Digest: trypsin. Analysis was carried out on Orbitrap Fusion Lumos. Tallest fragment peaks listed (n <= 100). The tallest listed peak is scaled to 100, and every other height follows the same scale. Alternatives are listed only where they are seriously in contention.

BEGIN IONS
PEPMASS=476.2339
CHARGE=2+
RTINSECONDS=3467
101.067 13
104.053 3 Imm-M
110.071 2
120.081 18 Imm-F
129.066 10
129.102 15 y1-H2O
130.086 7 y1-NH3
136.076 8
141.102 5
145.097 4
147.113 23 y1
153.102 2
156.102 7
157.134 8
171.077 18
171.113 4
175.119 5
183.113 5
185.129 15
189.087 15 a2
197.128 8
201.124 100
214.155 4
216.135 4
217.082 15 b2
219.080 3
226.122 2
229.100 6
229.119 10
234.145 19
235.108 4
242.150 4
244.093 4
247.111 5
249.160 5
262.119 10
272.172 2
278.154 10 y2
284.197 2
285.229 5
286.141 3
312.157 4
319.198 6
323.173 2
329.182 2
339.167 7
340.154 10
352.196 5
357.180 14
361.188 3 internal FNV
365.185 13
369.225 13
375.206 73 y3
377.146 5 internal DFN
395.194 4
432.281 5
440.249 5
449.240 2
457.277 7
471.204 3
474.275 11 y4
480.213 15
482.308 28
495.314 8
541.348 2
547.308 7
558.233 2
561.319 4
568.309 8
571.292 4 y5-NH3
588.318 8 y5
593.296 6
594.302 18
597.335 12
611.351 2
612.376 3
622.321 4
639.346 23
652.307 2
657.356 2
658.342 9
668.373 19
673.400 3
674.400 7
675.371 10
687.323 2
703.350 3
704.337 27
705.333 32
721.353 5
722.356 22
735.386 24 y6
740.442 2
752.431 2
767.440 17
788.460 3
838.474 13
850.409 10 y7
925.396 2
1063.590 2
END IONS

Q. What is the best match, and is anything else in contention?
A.
1. TDFNVPMK - confident
Likely also present: KPDVQALQDIATK, 3+, precursor 476.27. Ions: y3 319.198, y4 432.281, b4 440.249, y5 547.308, b5 568.309, b6 639.346, y6 675.371, b7 752.431